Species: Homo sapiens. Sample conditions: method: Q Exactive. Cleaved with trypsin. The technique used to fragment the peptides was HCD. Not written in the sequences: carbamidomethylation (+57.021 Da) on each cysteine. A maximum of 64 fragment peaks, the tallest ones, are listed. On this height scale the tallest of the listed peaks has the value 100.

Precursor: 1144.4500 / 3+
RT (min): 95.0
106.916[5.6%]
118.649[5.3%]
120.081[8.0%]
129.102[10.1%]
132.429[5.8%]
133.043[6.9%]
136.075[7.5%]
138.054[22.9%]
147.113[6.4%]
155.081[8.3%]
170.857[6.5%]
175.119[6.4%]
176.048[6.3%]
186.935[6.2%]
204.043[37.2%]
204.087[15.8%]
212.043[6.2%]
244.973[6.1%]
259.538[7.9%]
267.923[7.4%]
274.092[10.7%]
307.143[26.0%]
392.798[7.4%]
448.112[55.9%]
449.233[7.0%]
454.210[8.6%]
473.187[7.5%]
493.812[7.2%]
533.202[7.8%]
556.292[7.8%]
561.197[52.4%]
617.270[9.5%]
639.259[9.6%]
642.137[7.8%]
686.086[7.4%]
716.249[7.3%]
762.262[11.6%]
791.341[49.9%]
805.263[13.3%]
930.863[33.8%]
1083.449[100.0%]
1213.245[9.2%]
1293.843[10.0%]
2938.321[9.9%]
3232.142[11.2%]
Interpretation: (carb)-CEDIDECSTIPGICEGGECTNTVSSYFCK
Posterior probability: 0.90
Runners-up: -
Elemental formula: C137H211N37O56S5
Monoisotopic mass: 3430.3404 Da
Mass error: -3.6 ppm
Bond coverage: 10 of 28
From protein: Fibrillin-1 (FBN1, P35555)
Species: Homo sapiens
Residues the ladder does not order: E2-D3, D5-E6, C7-I10, P11-V23
Marked peaks: {"y1": 147.113, "y2": 307.143, "y3": 454.210, "y4": 617.270, "y6": 791.341, "y19++": 1083.449, "b1": 204.043, "b3": 448.112, "b4": 561.197, "b6": 805.263, "y1-H2O": 129.102, "a1": 176.048, "a4": 533.202, "internal PG": 155.081, "internal EDID": 473.187, "imm. F": 120.081, "imm. C(cam)": 133.043, "imm. Y": 136.075}